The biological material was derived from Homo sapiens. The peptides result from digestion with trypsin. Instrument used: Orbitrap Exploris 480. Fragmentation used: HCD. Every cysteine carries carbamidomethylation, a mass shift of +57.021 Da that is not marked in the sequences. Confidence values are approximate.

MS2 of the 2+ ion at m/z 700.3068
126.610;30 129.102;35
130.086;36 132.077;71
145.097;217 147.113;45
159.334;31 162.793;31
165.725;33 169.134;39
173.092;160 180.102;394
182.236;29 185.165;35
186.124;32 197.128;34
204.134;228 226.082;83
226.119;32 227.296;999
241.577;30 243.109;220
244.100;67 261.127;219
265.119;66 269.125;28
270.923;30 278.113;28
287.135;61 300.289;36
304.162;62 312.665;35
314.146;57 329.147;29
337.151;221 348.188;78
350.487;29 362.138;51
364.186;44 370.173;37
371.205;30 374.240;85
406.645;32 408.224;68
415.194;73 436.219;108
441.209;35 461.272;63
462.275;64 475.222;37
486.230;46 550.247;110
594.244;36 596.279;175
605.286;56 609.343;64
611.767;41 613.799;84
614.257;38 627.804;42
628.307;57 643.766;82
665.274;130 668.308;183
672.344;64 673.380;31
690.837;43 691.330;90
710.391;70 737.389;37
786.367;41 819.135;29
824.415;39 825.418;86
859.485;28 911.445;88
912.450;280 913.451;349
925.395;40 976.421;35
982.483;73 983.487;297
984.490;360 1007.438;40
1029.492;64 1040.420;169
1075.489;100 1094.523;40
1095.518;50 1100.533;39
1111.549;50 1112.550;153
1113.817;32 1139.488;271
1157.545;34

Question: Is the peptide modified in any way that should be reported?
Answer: Yes, the following: oxidation on M2 and oxidation on M5.

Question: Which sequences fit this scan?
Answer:
1) IM(ox)VDM(ox)LDSDGSGK [99%]

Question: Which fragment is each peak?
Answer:
y1-H2O	129.10
y1-NH3	130.09
y1	147.11
y2-H2O	186.12
b2-CH4SO	197.13
y2	204.13
b2	261.13
y4	348.19
b4	475.22
y6	550.25
y12-CH4SO++	611.77
y12++	643.77
y7	665.27
p-CH4SO++	668.31
b7-CH4SO	786.37
y9	925.40
y10-CH4SO	976.42
y10	1040.42
y11-CH4SO	1075.49
y11	1139.49
Likely also present: TANQASDTFSGIGK (2+, m/z 698.84): b2 173.09, b3 287.14, y4 374.24, b4 415.19, y5 461.27, b5 486.23, y8 824.42, y9 911.45, y10 982.48